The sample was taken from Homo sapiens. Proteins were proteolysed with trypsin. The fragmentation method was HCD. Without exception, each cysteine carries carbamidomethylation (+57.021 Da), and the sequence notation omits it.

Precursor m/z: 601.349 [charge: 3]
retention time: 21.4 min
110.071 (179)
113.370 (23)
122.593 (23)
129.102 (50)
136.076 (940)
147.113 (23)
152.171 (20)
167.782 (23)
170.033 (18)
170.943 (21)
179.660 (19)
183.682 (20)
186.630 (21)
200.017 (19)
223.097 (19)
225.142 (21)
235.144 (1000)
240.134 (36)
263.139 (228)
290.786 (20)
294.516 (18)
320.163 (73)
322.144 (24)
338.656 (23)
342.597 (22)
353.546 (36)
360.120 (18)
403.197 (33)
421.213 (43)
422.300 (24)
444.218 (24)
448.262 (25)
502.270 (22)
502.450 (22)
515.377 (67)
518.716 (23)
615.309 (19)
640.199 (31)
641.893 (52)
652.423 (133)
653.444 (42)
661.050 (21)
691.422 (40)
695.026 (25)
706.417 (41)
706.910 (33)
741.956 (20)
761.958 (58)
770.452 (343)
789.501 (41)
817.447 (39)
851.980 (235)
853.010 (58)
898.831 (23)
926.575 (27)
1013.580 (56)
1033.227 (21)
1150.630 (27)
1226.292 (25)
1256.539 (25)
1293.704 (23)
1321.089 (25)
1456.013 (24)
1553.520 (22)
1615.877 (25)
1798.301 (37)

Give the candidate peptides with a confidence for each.
VYGTVLSRHHHLVRK, probability 98%

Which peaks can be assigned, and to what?
y1 (147.113), y4 (515.377), y5 (652.423), y6 (789.501), y10++ (641.893), y11++ (691.422), y12++ (741.956), y13++ (770.452), y14++ (851.980), b2 (263.139), b3 (320.163), b4 (421.213), b10 (1150.630), y1-H2O (129.102), y13-NH3++ (761.958), b4-H2O (403.197), b5-H2O (502.270), a2 (235.144), YGT internal (322.144), Imm-H (110.071), Imm-Y (136.076)

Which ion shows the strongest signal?
m/z 235.144, ion a2, the first 2 residues (VY), charge 1+, minus CO.

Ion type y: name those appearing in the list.
y1, y4, y5, y6, y10, y11, y12, y13 and y14.

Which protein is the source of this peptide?
Alpha-aminoadipic semialdehyde synthase, mitochondrial (AASS, Q9UDR5), residues 260 to 274.